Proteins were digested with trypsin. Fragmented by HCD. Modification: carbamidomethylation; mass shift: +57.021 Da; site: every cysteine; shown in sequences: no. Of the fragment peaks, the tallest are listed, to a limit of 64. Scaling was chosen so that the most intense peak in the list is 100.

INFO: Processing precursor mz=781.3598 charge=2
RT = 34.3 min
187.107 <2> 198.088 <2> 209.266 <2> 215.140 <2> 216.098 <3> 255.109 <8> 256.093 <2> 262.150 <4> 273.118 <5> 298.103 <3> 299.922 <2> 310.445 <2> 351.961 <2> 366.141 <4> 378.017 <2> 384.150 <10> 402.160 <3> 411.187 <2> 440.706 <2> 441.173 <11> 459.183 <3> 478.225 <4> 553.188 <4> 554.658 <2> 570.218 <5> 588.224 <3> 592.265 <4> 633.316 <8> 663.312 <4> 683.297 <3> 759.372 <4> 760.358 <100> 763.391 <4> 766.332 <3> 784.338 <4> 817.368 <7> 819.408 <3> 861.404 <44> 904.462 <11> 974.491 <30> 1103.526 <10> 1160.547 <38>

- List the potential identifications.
  - EGSQGELTPANSQ(deam)SR	95%

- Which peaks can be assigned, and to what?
  198.088 (internal-SQ-H2O) | 215.140 (internal-LT) | 216.098 (internal-SQ) | 255.109 (internal-GSQ-H2O) | 256.093 (b3-H2O) | 262.150 (y2) | 273.118 (internal-GSQ) | 384.150 (b4-H2O) | 402.160 (b4) | 441.173 (b5-H2O) | 459.183 (b5) | 478.225 (y4) | 570.218 (b6-H2O) | 588.224 (b6) | 592.265 (y5) | 663.312 (y6) | 683.297 (b7-H2O) | 760.358 (y7) | 784.338 (b8-H2O) | 861.404 (y8) | 974.491 (y9) | 1103.526 (y10) | 1160.547 (y11)